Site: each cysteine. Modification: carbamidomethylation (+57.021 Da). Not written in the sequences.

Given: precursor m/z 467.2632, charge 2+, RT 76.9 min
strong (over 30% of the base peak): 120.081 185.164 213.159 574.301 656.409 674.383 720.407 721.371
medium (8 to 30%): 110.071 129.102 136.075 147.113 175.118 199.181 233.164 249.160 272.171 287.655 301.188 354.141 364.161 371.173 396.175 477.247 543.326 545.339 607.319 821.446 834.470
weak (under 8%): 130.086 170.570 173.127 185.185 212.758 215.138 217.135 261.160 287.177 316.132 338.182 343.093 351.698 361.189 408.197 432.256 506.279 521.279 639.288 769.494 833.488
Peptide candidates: {"VLFPLCGK": "99%"}
Calculated mass: 932.5154 Da
Cleavages seen: 5 of 7
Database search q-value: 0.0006
Species: Cricetulus griseus
Residues whose order the peaks leave open: V1-L2, C6-G7
Labelled peaks: 120.08 is F immonium | 129.10 is y1-H2O+ | 130.09 is y1-NH3+ | 147.11 is y1+ | 185.16 is a2+ | 213.16 is b2+ | 233.16 is int. LF-CO | 261.16 is int. LF | 287.66 is y5++ | 361.19 is y6++ | 364.16 is y3+ | 371.17 is int. PLC | 477.25 is y4+ | 574.30 is y5+ | 721.37 is y6+

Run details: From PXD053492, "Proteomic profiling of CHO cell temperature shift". Taxonomy: Cricetulus griseus. Recorded for this sample: strain: CHO-K1 (monoclonal antibody producing); material: cells; medium: SFM-II; treatment: temperature shift to 31 °C. Digestion enzyme: trypsin. The instrument in this experiment was Orbitrap Eclipse; ions were fragmented by HCD.